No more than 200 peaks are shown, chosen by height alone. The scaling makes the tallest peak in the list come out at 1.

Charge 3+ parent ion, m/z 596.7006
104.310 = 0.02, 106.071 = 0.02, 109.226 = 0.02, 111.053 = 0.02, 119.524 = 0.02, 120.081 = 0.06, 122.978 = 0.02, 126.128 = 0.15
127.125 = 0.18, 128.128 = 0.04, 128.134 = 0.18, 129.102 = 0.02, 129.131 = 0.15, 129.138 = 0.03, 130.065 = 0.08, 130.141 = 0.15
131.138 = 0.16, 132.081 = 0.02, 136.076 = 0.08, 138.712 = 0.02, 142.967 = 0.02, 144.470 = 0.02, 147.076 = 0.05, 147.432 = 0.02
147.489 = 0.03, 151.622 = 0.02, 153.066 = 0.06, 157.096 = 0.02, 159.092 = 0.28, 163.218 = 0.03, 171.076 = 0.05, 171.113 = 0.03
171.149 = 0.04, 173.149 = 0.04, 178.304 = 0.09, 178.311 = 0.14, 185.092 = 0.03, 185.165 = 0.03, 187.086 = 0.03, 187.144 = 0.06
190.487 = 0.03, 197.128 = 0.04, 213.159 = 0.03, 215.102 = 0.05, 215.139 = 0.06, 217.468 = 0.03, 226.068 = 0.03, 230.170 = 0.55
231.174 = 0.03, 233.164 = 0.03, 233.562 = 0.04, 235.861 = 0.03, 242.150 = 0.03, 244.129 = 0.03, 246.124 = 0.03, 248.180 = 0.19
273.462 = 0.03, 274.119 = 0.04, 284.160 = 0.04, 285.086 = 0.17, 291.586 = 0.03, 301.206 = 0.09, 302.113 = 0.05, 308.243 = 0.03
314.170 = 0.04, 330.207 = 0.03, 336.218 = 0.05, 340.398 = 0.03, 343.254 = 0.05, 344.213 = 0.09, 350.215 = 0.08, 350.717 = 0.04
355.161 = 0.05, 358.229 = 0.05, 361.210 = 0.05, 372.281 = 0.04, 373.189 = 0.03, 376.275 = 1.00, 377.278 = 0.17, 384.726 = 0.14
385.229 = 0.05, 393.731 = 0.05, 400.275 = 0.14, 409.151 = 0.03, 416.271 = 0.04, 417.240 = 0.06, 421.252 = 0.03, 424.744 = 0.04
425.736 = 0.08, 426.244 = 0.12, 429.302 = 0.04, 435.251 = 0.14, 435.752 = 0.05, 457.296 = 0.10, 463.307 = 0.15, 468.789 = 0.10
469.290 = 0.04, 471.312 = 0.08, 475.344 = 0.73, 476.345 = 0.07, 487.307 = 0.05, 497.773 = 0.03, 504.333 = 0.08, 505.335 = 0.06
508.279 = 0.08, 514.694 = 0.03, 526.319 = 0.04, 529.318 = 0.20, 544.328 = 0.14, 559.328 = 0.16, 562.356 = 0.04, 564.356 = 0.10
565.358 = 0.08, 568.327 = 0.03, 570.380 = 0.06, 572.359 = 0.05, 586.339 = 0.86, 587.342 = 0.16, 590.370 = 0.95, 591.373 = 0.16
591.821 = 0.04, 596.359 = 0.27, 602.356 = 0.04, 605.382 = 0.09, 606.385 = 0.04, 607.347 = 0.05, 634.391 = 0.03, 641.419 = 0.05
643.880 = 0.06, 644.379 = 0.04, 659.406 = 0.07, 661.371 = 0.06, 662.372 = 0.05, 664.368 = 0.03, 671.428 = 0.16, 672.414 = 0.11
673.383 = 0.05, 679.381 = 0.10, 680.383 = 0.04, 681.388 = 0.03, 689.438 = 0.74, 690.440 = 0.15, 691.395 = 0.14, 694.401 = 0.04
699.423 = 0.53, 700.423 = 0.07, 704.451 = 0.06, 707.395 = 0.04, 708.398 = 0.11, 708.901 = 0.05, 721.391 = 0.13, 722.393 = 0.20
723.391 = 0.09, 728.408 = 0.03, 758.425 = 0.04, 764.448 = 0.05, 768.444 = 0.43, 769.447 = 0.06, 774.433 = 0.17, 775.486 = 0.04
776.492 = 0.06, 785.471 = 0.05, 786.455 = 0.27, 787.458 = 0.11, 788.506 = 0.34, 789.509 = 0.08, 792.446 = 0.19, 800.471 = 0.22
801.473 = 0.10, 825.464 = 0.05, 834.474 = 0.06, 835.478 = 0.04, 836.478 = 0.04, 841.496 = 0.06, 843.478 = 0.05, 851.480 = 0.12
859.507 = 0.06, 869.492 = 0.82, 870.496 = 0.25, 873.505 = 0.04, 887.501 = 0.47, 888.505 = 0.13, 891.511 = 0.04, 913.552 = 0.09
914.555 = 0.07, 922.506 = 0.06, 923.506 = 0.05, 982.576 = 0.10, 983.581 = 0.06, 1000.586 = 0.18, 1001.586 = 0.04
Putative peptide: [+229.1629]-AVEGLSTLVVDVK[+229.1629] (confident, 99%)
Molecular formula: C75[13C]8H144N16[15N]2O24
Share of listed intensity explained: 57%
Backbone bonds with an ion: 12 of 12
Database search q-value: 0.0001
Source protein: Thymidine phosphorylase (Tymp, Q99N42)
Protein positions: 209-221
Protein's organism: Mus musculus
Peaks accounted for: tag reporter (126.128), tag reporter (127.125), tag reporter (128.128), tag reporter (128.134), tag reporter (129.131), tag reporter (129.138), tag reporter (130.141), tag reporter (131.138), internal GL (171.113), internal LV-CO (185.165), internal TL-CO (187.144), internal TL-H2O (197.128), internal LV (213.159), internal VD (215.102), internal TL (215.139), intact tag (230.170), intact tag+i (231.174), b1 (301.206), internal VVD (314.170), y4-H2O^2 (336.218), a2 (372.281), y1 (376.275), y1+i (377.278), b2 (400.275), y2 (475.344), y2+i (476.345), b3 (529.318), b4-H2O (568.327), y3-H2O (572.359), b4 (586.339), b4+i (587.342), y3 (590.370), y3+i (591.373), y4-H2O (671.428), y4-NH3 (672.414), y4 (689.438), y4+i (690.440), b5 (699.423), b5+i (700.423), b6-H2O (768.444), b6-H2O+i (769.447), b6 (786.455), b6+i (787.458), y5 (788.506), y5+i (789.509), a7 (859.507), b7-H2O (869.492), b7-H2O+i (870.496), b7 (887.501), b7+i (888.505), b8-H2O (982.576), b8-H2O+i (983.581), b8 (1000.586), b8+i (1001.586)
Likely co-fragmented peptide: [+229.1629]-MFVGGLSWDTSK[+229.1629]/3 at m/z 595.99, with y2 (463.307), b2 (508.279), y3 (564.356), b3 (607.347), b4 (664.368), y4 (679.381), b5 (721.391), b6 (834.474)

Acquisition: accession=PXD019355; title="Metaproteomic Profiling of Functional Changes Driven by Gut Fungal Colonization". The sample under study is from Mus musculus. The sample: material: jejunal tissue. The sample was digested using trypsin. The instrument was Orbitrap Fusion Lumos, and the fragmentation method was HCD.